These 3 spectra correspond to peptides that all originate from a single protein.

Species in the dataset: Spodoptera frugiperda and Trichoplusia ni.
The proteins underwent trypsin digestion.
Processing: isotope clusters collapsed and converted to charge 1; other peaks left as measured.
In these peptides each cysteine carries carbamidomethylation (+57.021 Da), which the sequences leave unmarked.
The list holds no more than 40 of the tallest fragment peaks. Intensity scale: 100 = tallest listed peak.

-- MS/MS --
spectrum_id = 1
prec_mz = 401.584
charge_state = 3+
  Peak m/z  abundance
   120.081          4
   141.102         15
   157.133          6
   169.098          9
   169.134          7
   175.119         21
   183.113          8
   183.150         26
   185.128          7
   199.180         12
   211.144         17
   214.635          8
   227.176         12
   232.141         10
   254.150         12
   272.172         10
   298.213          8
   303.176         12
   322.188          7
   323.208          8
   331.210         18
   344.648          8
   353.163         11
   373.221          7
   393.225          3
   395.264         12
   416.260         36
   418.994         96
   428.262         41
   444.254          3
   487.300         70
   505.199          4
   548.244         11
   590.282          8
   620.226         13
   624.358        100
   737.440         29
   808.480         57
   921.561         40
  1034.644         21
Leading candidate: APLLALHALGAR, 0.99
Peak identities: y1 175.119; y3 303.176; y4 416.260; y5 487.300; y6 624.358; y7 737.440; y8 808.480; y9 921.561; y10 1034.644; b2 169.098; b4 395.264; a2 141.102; internal-LA-CO 157.133; internal-PL-CO 183.150; internal-LA 185.128; internal-LL-CO 199.180; internal-PL 211.144; internal-LL 227.176; internal-LLA 298.213; internal-ALH 322.188; internal-ALHA 393.225

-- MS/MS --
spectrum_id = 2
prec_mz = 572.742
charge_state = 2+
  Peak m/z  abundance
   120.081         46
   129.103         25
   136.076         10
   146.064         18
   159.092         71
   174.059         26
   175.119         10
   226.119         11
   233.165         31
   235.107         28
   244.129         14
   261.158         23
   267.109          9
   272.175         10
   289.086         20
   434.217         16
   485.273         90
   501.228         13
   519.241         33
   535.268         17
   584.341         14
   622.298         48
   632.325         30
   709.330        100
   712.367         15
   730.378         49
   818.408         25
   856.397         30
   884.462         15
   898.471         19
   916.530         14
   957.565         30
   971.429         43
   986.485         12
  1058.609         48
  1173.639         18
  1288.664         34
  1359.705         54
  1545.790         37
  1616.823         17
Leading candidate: [+42.0106]-MDFSSTGAMR, 0.99
Peak identities: y1 175.119; y4 434.217; y5 535.268; y6 622.298; y7 709.330; y8 856.397; y9 971.429; b1 174.059; b2 289.086; a1 146.064; F immonium 120.081

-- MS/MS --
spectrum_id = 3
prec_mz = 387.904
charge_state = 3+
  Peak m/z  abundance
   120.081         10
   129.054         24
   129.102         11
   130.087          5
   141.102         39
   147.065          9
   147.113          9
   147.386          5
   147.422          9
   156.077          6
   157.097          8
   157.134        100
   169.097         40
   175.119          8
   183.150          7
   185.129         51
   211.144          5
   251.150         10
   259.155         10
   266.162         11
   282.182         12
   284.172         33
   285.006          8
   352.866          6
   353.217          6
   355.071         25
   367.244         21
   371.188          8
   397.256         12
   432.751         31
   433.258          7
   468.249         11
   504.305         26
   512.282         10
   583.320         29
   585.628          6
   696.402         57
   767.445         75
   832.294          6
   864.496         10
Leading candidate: ALLPALADLHK, 0.99
Peak identities: y1 147.113; y2 284.172; y3 397.256; y4 512.282; y5 583.320; y6 696.402; y7 767.445; y8 864.496; y8^2 432.751; b2 185.129; y1-H2O 129.102; y1-NH3 130.087; y2-H2O 266.162; a2 157.134; internal-PA-CO 141.102; internal-PA 169.097; internal-LP-CO 183.150; internal-LP 211.144; internal-LH 251.150; internal-LPA 282.182; internal-PALA 353.217; internal-PALAD 468.249

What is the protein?
Nuclear pore complex protein Nup133 (LOC113492995, A0A7E5VE26, Trichoplusia ni).

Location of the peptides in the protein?
MDFSSTGAMR (1-10), ALLPALADLHK (746-756), APLLALHALGAR (903-914).

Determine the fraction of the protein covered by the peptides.
Coverage 3% (33/1134 residues).